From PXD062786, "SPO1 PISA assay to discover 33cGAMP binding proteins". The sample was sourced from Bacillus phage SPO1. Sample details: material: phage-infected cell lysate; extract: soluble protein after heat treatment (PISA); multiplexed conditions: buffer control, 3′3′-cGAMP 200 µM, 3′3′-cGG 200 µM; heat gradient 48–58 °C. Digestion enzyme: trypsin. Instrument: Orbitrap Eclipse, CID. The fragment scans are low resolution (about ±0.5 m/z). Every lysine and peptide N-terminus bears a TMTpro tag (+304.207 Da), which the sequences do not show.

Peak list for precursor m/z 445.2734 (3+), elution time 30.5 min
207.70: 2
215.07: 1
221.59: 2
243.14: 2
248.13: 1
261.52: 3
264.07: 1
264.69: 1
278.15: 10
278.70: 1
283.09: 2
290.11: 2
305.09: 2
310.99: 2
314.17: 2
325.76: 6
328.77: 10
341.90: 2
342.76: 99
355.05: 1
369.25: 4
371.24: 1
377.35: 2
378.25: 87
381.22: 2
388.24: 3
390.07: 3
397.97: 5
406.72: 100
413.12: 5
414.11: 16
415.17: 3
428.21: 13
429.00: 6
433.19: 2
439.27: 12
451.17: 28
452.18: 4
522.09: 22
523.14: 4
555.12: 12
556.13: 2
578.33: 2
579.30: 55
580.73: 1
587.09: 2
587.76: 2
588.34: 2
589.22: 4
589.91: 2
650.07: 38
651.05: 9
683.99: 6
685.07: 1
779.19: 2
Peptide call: HLEAGAK
P(correct): 65%
Alternatives: HIEAGAK [35%]
Mass alone cannot separate the I and L versions.
Assigned peaks under the best match: 221.59 [b1++], 261.52 [y2++], 278.15 [b2++], 290.11 [y3++], 325.76 [y4++], 342.76 [b3++], 378.25 [b4++], 390.07 [y5++], 406.72 [b5++], 414.11 [a1], 439.27 [prec-H2O+++], 451.17 [y1], 452.18 [y1 iso1], 522.09 [y2], 523.14 [y2 iso1], 555.12 [b2], 556.13 [b2 iso1], 579.30 [y3], 650.07 [y4], 651.05 [y4 iso1], 779.19 [y5]